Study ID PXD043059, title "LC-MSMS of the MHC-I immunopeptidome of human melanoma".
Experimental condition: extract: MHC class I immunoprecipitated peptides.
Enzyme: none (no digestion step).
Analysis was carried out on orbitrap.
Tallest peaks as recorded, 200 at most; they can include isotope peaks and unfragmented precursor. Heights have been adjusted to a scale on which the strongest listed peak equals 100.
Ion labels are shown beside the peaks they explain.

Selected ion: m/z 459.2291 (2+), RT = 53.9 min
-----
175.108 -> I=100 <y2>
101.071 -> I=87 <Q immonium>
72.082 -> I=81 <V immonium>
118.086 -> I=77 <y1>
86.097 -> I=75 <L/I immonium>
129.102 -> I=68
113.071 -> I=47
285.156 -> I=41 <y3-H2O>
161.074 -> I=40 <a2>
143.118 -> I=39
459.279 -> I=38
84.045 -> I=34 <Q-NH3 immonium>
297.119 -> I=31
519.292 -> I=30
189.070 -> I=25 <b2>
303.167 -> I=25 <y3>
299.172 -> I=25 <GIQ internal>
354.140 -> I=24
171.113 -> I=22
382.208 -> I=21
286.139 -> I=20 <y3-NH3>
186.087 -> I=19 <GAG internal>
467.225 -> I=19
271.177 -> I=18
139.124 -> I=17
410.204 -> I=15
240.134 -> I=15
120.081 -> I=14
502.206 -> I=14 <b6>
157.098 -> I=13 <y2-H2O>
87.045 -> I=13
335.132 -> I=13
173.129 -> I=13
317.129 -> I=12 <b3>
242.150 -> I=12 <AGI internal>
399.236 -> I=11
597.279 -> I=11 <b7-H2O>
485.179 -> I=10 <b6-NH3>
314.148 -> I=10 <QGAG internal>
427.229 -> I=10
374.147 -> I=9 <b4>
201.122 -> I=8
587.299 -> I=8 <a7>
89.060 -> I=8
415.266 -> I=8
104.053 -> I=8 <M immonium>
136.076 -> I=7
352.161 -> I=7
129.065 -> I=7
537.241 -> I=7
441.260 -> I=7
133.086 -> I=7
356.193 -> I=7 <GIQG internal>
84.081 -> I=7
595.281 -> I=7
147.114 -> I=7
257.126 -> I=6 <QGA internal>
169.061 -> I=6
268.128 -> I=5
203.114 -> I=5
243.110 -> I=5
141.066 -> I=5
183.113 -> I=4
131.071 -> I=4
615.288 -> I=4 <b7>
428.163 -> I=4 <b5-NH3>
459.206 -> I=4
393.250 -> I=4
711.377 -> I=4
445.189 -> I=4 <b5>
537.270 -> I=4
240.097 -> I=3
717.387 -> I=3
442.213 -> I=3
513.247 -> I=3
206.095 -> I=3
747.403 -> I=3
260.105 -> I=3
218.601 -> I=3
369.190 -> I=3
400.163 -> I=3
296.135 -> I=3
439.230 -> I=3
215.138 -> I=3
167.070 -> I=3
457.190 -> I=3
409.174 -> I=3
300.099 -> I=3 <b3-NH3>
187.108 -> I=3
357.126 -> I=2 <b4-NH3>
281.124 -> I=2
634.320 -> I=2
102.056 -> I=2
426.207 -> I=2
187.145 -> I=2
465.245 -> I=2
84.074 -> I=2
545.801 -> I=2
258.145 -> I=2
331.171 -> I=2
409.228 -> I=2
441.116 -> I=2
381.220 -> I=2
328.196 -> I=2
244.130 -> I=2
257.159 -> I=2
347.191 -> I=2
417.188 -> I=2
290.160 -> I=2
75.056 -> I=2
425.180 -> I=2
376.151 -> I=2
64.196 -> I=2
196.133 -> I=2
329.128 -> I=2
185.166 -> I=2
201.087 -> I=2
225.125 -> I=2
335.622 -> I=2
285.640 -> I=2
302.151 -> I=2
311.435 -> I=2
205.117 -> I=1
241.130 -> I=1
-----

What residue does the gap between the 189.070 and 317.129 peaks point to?
The separation is 128.059, consistent with glutamine (Q) at residue mass 128.059.

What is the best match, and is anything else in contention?
* GMQGAGIQGV, confident